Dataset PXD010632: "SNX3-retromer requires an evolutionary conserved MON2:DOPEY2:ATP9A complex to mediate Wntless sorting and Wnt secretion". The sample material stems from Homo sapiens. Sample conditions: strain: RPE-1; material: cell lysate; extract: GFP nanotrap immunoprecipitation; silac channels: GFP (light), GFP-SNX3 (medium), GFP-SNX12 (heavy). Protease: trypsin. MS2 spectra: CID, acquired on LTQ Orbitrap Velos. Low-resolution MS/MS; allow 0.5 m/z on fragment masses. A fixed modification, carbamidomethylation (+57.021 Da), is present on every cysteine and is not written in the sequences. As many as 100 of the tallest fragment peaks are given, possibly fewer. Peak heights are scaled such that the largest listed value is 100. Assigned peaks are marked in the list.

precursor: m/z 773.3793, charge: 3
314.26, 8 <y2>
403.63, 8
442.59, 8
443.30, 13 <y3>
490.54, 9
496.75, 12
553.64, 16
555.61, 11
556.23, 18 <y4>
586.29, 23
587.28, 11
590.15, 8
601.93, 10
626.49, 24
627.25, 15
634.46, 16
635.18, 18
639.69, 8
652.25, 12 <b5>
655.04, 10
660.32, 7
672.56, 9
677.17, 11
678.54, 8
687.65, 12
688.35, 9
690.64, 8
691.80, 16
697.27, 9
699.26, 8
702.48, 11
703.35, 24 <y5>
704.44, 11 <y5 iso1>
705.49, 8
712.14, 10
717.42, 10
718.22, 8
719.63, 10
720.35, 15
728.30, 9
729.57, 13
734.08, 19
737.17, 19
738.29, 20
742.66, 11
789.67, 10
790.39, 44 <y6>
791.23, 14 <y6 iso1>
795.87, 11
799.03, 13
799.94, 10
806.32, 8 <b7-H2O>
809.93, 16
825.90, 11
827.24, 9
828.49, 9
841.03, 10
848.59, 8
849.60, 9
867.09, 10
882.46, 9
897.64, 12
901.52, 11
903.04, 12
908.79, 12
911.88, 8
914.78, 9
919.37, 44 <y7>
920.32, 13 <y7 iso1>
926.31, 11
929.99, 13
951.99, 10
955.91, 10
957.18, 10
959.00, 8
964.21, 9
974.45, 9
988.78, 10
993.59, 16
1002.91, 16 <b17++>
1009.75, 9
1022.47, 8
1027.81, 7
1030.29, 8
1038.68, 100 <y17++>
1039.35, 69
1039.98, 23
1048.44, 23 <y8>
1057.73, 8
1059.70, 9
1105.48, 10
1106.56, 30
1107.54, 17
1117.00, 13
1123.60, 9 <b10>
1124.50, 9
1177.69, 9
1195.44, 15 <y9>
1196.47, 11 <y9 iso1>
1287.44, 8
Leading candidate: QLPFR(+10.01)GDEGIFEESFIEER(+10.01)
Posterior probability: 99%
Not ruled out: none
Error: +1.3 ppm; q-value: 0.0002; Observed mass: 2317.116 Da; Order not fixed by the main ion series: Q1-L2, P3-R5, G6-I10, E18-R19